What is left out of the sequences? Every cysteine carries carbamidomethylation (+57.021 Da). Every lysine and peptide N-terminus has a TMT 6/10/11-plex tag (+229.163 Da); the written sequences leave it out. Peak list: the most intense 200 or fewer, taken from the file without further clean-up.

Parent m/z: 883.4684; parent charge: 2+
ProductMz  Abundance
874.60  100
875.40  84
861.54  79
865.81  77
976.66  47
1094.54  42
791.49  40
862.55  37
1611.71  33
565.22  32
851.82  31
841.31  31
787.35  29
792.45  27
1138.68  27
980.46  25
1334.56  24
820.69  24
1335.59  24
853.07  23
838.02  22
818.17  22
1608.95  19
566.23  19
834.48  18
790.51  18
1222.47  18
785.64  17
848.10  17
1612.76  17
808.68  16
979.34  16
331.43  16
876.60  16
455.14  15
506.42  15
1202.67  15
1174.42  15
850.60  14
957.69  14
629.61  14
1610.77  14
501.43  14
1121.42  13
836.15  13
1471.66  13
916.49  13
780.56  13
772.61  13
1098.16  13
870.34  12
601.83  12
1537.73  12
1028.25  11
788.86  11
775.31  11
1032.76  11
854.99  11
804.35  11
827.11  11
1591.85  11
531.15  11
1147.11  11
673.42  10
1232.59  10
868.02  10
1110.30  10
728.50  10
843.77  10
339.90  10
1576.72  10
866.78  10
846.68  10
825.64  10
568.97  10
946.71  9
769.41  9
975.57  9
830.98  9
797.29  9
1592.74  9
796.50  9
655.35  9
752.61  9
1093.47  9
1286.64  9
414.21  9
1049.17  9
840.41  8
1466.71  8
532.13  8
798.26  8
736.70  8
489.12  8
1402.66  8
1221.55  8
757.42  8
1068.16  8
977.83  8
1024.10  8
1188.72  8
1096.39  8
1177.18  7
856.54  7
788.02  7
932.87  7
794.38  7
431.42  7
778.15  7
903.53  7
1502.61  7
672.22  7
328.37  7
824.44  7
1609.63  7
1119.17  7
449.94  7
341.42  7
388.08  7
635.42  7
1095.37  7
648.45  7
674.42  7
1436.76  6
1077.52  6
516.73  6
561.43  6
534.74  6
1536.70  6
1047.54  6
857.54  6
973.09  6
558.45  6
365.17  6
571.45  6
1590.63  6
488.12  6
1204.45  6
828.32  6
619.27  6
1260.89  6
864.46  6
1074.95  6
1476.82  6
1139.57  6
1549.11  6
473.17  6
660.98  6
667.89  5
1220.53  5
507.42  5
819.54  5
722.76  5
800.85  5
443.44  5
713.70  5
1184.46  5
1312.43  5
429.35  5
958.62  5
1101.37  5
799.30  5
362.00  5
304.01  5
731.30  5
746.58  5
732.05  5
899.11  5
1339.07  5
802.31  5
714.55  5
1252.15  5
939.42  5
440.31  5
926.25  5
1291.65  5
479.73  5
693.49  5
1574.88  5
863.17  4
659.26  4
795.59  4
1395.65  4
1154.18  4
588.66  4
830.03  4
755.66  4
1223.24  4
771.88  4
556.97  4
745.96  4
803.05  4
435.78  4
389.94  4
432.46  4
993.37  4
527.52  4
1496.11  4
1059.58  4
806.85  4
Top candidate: TTLQNSTPELYNR (confidence 99%)
Modifications: only the fixed ones | Calculated monoisotopic mass: 1764.9209 Da | Mass error: +0.8 ppm | Share of listed intensity explained: 16% | Bond coverage: 7 of 12 | Protein match: Cullin 1 (PAPYR_2292, A0ABQ8UQZ9) | Position in protein: 97-109 | Organism: Paratrimastix pyriformis | Neutral mass: 1764.922 Da | Residues the ladder does not order: T1-T2, S6-T7, P8-E9, L10-N12
Fragment ions: 874.60 p-H2O++ | 791.49 y6 | 565.22 y4 | 787.35 b5 | 1334.56 y11 | 1335.59 y11 13C | 979.34 y8 | 1591.85 b12 | 673.42 b4 | 769.41 b5-H2O | 975.57 b7 | 1592.74 b12 13C | 655.35 b4-H2O | 1093.47 y9 | 1286.64 a10 | 414.21 b2-H2O | 1221.55 y10 | 1204.45 y10-NH3

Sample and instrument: Organism(s): Paratrimastix pyriformis. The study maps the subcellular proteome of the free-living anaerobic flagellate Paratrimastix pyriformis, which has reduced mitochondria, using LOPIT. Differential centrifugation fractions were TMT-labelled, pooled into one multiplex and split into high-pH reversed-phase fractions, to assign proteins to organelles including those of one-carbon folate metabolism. Recorded for this sample: material: cells; tmt channels: differential centrifugation subcellular fractions (LOPIT). The digesting enzyme was trypsin. Tandem mass spectra were obtained on Orbitrap Fusion by means of CID fragmentation. Low-resolution MS/MS; allow 0.5 m/z on fragment masses.